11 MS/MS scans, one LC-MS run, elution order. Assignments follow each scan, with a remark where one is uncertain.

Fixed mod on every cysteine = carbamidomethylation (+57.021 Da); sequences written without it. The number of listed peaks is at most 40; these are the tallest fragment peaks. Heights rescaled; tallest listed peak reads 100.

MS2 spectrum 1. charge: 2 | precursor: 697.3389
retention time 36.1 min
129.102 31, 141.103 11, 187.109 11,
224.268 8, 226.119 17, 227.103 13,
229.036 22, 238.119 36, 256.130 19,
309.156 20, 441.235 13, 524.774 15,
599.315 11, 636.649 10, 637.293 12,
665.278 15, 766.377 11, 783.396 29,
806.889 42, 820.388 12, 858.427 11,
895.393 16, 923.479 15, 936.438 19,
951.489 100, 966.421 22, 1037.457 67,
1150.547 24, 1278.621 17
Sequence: KGSSGGYGSGGAALQP, good, 90%
Modifications: none | Calculated monoisotopic mass: 1392.6634 Da | Protein: WAS/WASL-interacting protein family member 2 (WIPF2, Q8TF74) | Organism: Homo sapiens | Measured neutral mass: 1392.663 Da
Annotation: y2-H2O 226.119, y2-NH3 227.103, b3-NH3 256.130, b7 637.293, b11 895.393, b12 966.421, b13 1037.457, b14 1150.547, b15 1278.621

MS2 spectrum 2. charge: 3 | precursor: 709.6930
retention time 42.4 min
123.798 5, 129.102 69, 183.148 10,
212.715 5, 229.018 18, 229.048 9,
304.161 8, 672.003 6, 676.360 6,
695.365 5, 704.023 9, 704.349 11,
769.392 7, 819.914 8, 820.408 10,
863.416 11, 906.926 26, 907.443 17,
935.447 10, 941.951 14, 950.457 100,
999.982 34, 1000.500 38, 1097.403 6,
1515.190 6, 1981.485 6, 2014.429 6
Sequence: KVSSSTGEIFTTSNRIDRE, good, 90%
Modifications: none | Calculated monoisotopic mass: 2126.0604 Da | Protein: Protocadherin-9 (PCDH9, Q9HC56) | Organism: Homo sapiens | Measured neutral mass: 2126.057 Da
Annotation: y2 304.161, y11++ 676.360, p-NH3+++ 704.023, y13++ 769.392, y14++ 819.914, y14++ M+1 820.408, y15++ 863.416, y16++ 906.926, y17-NH3++ 941.951, y17++ 950.457, y18++ 999.982

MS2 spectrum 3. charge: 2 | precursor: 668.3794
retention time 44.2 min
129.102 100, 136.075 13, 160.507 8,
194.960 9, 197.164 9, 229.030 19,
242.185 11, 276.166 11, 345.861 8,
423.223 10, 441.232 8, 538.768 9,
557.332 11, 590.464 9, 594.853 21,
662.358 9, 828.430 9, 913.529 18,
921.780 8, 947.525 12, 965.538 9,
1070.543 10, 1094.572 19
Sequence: KIESVKLDFKE, firm, 99%
Modifications: none | Calculated monoisotopic mass: 1334.7446 Da | Protein: Microtubule-associated protein 2 (MAP2, P11137) | Organism: Homo sapiens | Measured neutral mass: 1334.744 Da
Annotation: b2 242.185, y3 423.223, b4-NH3 441.232, b5 557.332, b10++ 594.853, b8 913.529, y8-H2O 947.525, y8 965.538, y9 1094.572

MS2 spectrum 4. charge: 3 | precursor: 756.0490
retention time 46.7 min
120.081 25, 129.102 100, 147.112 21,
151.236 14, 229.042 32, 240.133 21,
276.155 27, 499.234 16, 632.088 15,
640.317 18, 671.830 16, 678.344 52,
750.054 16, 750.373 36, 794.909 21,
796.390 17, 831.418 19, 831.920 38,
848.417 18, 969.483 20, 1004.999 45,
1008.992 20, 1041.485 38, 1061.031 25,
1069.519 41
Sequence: KEALEQKDREDFVPFTGEK, good, 90%
Modifications: none | Calculated monoisotopic mass: 2265.1277 Da | Protein: Tropomodulin-2 (TMOD2, Q9NZR1) | Organism: Homo sapiens | Measured neutral mass: 2265.125 Da
Annotation: F immonium 120.081, y1-H2O 129.102, y1 147.112, b2-H2O 240.133, y2 276.155, b11++ 671.830, y6 678.344, p-NH3+++ 750.373, y14++ 848.417, y16++ 969.483, y17++ 1004.999, y18++ 1069.519

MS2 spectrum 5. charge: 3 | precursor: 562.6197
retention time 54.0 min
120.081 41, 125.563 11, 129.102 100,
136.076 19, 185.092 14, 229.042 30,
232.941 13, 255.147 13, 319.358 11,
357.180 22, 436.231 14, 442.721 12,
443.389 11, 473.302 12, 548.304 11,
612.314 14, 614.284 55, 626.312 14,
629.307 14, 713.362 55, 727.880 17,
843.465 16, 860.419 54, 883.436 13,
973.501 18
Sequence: KLM[+15.9949]DEVAGIVAARHC, tentative, 60%
Measured neutral mass: 1684.837 Da
Annotation: y6++ 357.180, y5 614.284, b8 860.419, b9 973.501

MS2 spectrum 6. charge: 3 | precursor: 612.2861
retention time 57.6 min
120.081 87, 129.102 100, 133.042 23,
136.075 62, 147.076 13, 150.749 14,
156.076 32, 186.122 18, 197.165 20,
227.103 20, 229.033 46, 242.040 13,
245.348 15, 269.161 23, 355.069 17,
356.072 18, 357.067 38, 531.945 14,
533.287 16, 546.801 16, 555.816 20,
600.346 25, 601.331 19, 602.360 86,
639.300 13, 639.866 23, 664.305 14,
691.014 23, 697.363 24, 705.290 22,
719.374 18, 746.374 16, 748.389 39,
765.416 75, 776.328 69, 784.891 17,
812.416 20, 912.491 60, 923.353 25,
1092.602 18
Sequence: KEM[+15.9949]NDAAM[+15.9949]FYTNRVL, good, 90%
Modifications: oxidation on M3 and oxidation on M8 | Calculated monoisotopic mass: 1833.8390 Da | Protein: Adenylyl cyclase-associated protein 1 (CAP1, Q01518) | Organism: Homo sapiens | Measured neutral mass: 1833.836 Da
Annotation: F immonium 120.081, Y immonium 136.075, y5 602.360, b6 705.290, y6-NH3 748.389, y6 765.416, b7 776.328, y7 912.491, b8 923.353

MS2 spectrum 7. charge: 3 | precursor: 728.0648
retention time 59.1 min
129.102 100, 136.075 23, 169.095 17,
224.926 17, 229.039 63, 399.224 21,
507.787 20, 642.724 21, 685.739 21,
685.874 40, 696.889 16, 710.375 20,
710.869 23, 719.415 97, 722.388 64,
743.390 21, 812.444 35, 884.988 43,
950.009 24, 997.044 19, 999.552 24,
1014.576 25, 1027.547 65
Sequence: KGVEGLIDIENPNRVAQTTK, good, 90%
Modifications: none | Calculated monoisotopic mass: 2181.1753 Da | Protein: 28 kDa heat- and acid-stable phosphoprotein (PDAP1, Q13442) | Organism: Homo sapiens | Measured neutral mass: 2181.173 Da
Annotation: y1-H2O 129.102, b2-NH3 169.095, int VEGL 399.224, y9++ 507.787, y12++ 685.874, p-NH3+++ 722.388, y13++ 743.390, b8 812.444, y16++ 884.988, y9 1014.576, y19++ 1027.547

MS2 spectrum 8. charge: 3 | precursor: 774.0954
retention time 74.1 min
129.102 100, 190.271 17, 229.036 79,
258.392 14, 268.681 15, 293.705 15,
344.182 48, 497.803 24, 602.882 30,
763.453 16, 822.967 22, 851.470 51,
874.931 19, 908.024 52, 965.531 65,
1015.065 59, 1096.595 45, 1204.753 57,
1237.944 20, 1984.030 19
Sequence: KYVDLGGSYVGPTQNRILRLA, good, 90%
Modifications: none | Calculated monoisotopic mass: 2319.2699 Da | Protein: Amine oxidase [flavin-containing] B (MAOB, P27338) | Organism: Homo sapiens | Measured neutral mass: 2319.264 Da
Annotation: y15++ 822.967, y16++ 851.470, y17++ 908.024, y18++ 965.531, y19++ 1015.065, y20++ 1096.595

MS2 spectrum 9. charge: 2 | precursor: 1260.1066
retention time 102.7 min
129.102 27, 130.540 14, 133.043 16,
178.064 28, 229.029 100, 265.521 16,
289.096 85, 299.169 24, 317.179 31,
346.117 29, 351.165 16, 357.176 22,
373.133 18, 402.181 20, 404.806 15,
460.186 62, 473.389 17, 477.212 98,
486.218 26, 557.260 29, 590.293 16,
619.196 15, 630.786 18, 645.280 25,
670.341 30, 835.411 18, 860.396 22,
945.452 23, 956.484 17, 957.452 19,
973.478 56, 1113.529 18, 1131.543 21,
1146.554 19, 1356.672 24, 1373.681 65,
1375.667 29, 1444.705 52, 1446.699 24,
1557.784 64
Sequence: KWNTDNTLGTEIAIEDQICQGL, good, 90%
Modifications: only the fixed ones | Calculated monoisotopic mass: 2518.2010 Da | Protein: Non-selective voltage-gated ion channel VDAC2 (VDAC2, P45880) | Organism: Homo sapiens | Measured neutral mass: 2518.199 Da
Annotation: C(cam) immonium 133.043, int CQ 289.096, y3-H2O 299.169, y3 317.179, int CQG 346.117, int DQI 357.176, int EDQ 373.133, int QIC 402.181, y4-NH3 460.186, y4 477.212, int IEDQ 486.218, y5 590.293, b11++ 630.786, b15-NH3++ 835.411, b7 860.396, b8 973.478, b10-H2O 1113.529, b10 1131.543, y10 1146.554, b12 1373.681, b13 1444.705, b14 1557.784

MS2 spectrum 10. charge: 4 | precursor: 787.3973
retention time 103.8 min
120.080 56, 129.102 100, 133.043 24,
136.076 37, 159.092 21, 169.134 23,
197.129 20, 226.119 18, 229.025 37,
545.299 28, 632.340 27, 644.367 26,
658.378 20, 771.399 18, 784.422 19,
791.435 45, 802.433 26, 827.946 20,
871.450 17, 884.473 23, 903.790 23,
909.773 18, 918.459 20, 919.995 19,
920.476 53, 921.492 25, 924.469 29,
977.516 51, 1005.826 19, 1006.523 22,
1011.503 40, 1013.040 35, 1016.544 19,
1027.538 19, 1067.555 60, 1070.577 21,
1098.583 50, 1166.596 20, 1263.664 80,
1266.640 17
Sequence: KTIQVDNTDAEGRLILADALCYAHTFNP, good, 90%
Modifications: only the fixed ones | Calculated monoisotopic mass: 3145.5502 Da | Protein: Cytosol aminopeptidase (LAP3, P28838) | Organism: Homo sapiens | Measured neutral mass: 3145.560 Da
Annotation: F immonium 120.080, C(cam) immonium 133.043, Y immonium 136.076, b14++ 771.399, b15++ 827.946, b16++ 884.473, b17++ 919.995, b18++ 977.516, b19++ 1013.040, b23++ 1266.640

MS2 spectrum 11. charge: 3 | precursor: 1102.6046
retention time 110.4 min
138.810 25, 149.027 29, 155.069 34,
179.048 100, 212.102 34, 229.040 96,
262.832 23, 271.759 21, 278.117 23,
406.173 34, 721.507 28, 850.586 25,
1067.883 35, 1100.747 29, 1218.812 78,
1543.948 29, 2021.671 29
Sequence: KGLLPLVTILGLPNLPIDFPTSAACQAVAGVC, tentative, 60%
Measured neutral mass: 3304.792 Da
Annotation: y1 179.048, y2 278.117, y4 406.173, b7 721.507, b12 1218.812

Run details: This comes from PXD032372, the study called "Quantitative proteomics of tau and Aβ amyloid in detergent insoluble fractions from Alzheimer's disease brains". Sample: Homo sapiens. Recorded for this sample: material: frontal cortex; clinical group: Alzheimer's disease. The protease used was Lys-N. Recorded with HCD fragmentation (instrument: Orbitrap Eclipse).